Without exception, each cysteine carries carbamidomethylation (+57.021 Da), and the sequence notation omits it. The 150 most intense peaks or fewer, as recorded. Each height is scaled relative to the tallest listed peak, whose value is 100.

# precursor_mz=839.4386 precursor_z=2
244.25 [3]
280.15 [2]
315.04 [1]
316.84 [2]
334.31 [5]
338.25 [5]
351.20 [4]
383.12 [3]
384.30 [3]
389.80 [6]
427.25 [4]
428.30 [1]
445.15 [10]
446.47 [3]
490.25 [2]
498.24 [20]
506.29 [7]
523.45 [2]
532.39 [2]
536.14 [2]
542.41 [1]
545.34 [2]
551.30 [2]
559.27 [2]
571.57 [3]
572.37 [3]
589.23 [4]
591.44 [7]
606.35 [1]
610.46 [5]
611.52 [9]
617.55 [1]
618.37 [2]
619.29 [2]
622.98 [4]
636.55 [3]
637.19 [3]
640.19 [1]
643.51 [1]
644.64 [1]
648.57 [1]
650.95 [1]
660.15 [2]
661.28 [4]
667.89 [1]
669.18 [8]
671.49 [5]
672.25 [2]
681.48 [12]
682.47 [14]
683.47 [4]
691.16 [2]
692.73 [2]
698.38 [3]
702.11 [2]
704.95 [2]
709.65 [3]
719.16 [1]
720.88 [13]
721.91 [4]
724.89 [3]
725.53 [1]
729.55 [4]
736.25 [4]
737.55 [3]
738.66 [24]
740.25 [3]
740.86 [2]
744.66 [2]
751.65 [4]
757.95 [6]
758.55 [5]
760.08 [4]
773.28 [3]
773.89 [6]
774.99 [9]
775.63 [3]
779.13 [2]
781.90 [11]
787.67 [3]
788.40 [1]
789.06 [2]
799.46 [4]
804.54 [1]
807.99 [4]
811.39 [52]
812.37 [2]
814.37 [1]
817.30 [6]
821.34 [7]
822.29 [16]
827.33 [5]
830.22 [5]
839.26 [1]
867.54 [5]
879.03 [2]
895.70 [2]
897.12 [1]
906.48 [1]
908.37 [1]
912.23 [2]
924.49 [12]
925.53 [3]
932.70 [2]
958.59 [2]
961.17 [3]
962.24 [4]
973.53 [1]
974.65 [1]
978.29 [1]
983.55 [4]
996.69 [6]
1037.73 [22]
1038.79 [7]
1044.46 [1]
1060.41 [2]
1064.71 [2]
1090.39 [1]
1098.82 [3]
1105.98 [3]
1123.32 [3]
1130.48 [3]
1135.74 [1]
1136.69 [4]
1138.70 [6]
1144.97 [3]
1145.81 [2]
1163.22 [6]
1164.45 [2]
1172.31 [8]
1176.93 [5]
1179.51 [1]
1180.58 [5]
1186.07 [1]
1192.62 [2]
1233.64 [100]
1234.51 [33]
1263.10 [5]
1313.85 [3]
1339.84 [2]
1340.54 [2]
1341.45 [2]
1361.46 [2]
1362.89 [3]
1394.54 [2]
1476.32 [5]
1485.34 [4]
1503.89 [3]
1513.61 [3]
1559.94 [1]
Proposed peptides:
- TTNQPVLIEALCYR 0.99
Molecular formula: C73H120N20O23S; Calculated monoisotopic mass: 1676.8556 Da; Intensity explained: 47%; Backbone bonds with an ion: 12 of 13; From protein: 2-oxoisovalerate dehydrogenase subunit alpha (Tb10.70.7550, Q38CH4); Position in protein: 296-309; Neutral mass: 1676.863 Da
Labelled peaks:
338.25	y2
498.24	y3
611.52	y4
682.47	y5
811.39	y6
924.49	y7
1037.73	y8
1136.69	y9
1233.64	y10
681.48	y11^2+
738.66	y12^2+
445.15	b4
867.54	b8
996.69	b9
1180.58	b11
1503.89	b13
427.25	b4-18
683.47	y5 isotope
812.37	y6 isotope
925.53	y7 isotope
1038.79	y8 isotope
1234.51	y10 isotope

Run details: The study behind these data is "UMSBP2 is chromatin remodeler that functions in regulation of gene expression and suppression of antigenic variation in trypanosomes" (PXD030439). This one is from Trypanosoma brucei. Cell lysate passed over TbUMSBP2 affinity column; high-salt eluates separated by SDS-PAGE, bands excised and trypsin-digested; peptides analysed by LC-MS/MS on LTQ Orbitrap. Sample details: material: cell lysate; treatment: affinity pull-down with TbUMSBP2 bait; extract: high-salt eluate, SDS-PAGE gel band, tryptic digest. Cleaved with trypsin. Spectra were recorded on LTQ Orbitrap using CID fragmentation. Fragment tolerance: 0.5 m/z.